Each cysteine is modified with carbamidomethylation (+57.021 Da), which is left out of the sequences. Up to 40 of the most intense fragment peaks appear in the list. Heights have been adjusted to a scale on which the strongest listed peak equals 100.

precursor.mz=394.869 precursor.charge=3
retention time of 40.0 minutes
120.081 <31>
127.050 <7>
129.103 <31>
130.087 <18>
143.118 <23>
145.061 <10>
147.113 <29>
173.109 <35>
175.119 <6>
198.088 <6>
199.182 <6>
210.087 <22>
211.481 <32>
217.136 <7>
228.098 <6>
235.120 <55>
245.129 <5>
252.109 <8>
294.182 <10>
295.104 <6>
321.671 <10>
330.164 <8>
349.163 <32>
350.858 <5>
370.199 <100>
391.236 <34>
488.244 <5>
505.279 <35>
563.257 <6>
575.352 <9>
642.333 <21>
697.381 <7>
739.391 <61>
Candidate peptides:
#1 DGTGLPHNPFK	99%
Elemental formula: C53H79N15O16; Taxon: Brucella abortus; Measured neutral mass: 1181.585 Da
Labelled peaks: 147.11 -> y1+ | 294.18 -> y2+ | 391.24 -> y3+ | 505.28 -> y4+ | 642.33 -> y5+ | 321.67 -> y5++ | 739.39 -> y6+ | 370.20 -> y6++ | 129.10 -> y1-H2O+ | 130.09 -> y1-NH3+ | 145.06 -> a2+ | 217.14 -> internal PF-CO | 235.12 -> internal PH | 245.13 -> internal PF | 252.11 -> internal HN | 349.16 -> internal PHN | 120.08 -> imm F

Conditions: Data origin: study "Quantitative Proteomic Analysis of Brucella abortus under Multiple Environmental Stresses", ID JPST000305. The specimen is from Brucella abortus. Brucella abortus was exposed for 3 h to seven single stresses (serum, nutrient starvation, acid/heat/salt/osmotic, peroxide/nitric oxide, oxygen deficiency, iron limitation, polymyxin B) and a combined multi-stress, then compared with a control grown in tryptic soy broth. Label-free proteomics quantified the proteome changes, with two biological and two technical replicates per condition. Sample conditions: strain: 104-M; material: cells. Proteolysis was carried out with trypsin. Measurements were performed with Q Exactive as the instrument.